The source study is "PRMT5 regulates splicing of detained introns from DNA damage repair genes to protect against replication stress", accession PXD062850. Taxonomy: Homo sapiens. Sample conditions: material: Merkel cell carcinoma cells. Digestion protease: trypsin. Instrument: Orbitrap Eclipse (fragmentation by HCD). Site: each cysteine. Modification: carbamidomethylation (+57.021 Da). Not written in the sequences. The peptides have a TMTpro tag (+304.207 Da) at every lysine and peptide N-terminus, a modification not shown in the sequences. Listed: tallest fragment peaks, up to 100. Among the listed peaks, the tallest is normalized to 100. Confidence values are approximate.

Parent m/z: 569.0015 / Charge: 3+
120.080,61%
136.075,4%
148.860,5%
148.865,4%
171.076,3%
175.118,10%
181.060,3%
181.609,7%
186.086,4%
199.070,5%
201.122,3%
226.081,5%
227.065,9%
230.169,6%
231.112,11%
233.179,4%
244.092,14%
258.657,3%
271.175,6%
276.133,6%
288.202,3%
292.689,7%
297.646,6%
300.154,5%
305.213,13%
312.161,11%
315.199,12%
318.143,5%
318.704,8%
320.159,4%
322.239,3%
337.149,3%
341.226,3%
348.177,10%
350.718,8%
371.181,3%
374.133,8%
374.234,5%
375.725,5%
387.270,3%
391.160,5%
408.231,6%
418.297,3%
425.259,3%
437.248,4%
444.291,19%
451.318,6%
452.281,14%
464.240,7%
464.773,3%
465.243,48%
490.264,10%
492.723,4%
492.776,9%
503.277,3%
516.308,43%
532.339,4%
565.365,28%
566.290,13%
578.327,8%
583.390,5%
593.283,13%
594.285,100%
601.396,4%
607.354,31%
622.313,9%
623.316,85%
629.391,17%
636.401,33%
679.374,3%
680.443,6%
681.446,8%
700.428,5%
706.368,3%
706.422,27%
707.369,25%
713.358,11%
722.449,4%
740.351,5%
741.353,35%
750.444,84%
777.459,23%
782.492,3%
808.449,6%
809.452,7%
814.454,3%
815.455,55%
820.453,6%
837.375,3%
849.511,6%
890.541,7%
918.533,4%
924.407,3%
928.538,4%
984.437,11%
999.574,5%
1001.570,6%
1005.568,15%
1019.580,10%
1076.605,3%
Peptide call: PNLADLAVYGVLR
Estimated probability: 0.99
Modifications: only the fixed ones | Chemical formula: C72[13C]7H130N18[15N]2O21 | Matched intensity: 25% | Bonds covered: 11 of 12 | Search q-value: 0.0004 | Protein's organism: Homo sapiens | Measured neutral mass: 1703.983 Da
What each peak is: 136.075: Y immonium, 175.118: y1, 271.175: y2-NH3, 288.202: y2, 300.154: internal LAD, 305.213: intact tag, 320.159: internal VYG, 387.270: y3, 444.291: y4, 516.308: b2, 601.396: a3, 607.354: y5, 629.391: b3, 700.428: b4, 706.422: y6, 777.459: y7, 815.455: b5, 890.541: y8, 928.538: b6, 999.574: b7, 1005.568: y9, 1076.605: y10